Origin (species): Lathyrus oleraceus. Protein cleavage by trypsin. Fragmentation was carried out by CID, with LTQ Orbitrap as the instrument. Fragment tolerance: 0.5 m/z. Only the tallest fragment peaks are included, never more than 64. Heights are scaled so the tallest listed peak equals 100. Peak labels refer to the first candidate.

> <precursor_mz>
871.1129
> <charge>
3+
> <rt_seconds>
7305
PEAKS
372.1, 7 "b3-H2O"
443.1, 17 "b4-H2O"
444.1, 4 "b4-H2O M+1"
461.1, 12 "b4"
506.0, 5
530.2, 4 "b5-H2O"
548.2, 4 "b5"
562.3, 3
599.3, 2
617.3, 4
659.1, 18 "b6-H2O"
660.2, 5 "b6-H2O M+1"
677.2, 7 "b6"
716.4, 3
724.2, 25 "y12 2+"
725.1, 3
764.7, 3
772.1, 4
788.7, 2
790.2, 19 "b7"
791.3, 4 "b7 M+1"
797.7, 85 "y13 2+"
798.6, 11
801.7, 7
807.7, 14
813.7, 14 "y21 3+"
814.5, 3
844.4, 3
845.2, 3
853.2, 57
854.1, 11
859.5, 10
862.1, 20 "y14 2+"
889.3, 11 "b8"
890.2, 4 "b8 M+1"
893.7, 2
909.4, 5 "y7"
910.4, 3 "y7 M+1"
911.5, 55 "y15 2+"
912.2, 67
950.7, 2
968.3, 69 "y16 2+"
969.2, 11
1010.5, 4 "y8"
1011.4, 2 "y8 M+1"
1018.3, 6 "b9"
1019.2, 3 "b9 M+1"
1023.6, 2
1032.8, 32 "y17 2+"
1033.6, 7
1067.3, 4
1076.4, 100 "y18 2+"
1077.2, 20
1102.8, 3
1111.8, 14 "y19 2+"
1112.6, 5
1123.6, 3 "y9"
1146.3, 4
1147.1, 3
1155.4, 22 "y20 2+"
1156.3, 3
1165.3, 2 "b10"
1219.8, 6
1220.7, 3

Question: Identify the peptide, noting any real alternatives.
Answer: [+42.0106]-MESASELVEFPLLLTPIHSHYR (confidence 99%)